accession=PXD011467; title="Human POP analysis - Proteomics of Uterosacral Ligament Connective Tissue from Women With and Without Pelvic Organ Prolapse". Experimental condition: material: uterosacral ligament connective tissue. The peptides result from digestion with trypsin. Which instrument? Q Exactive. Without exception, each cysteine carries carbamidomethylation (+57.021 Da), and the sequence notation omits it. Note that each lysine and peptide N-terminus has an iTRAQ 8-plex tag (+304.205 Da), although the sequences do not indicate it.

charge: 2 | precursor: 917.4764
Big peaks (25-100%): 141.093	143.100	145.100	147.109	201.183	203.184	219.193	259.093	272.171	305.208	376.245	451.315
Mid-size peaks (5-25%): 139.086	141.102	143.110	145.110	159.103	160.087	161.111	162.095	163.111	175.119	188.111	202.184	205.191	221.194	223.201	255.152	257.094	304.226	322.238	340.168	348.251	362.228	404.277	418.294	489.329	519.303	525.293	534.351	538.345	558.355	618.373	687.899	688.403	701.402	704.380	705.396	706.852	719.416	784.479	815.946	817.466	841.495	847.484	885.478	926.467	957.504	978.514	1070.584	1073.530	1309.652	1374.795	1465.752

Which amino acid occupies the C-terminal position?
Lysine, i.e. K.

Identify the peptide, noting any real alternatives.
1. ALETQMEEM[+15.9949]K - highly likely, 90%
2. ALETQM[+15.9949]EEMK - less likely, 5%

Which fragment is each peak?
305.208 [intact tag], 348.251 [a1], 376.245 [b1], 451.315 [y1], 489.329 [b2], 534.351 [y2-64], 618.373 [b3], 701.402 [b4-18], 719.416 [b4], 847.484 [b5], 885.478 [prec-64^2], 978.514 [b6]

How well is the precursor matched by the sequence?
The theoretical m/z is 917.4809, which gives an error of -5.0 ppm.

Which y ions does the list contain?
y1.

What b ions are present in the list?
b1, b2, b3, b4, b5 and b6.

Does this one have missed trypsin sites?
No missed cleavages.